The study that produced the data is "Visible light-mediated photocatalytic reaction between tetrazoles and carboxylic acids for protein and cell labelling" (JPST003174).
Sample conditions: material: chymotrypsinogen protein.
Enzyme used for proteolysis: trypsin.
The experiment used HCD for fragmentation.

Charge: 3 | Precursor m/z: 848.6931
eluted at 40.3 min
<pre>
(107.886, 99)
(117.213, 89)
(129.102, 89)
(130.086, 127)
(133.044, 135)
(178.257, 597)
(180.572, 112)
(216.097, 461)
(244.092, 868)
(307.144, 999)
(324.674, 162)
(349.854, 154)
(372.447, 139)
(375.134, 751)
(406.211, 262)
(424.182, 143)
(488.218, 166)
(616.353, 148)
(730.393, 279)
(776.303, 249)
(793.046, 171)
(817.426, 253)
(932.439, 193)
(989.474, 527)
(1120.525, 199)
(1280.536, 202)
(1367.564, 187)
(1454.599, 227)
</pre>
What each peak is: [(307.144, "y2"), (406.211, "y3"), (616.353, "y5"), (730.393, "y7"), (817.426, "y8"), (932.439, "y9"), (989.474, "y10"), (1120.525, "y11"), (1280.536, "y12"), (1367.564, "y13"), (1454.599, "y14"), (244.092, "b2"), (375.134, "b3"), (488.218, "b4"), (776.303, "b7"), (129.102, "y1-H2O"), (130.086, "y1-NH3"), (216.097, "a2"), (133.044, "Imm-C(cam)")]
Likeliest peptide: (+57.02)-DAMIC(+57.02)AGASGVSSC(+57.02)MGDSGGPLVC(+57.02)K, probability 60% or D(+57.02)AMIC(+57.02)AGASGVSSC(+57.02)MGDSGGPLVC(+57.02)K, probability 15%
The doubt is over which residue is modified.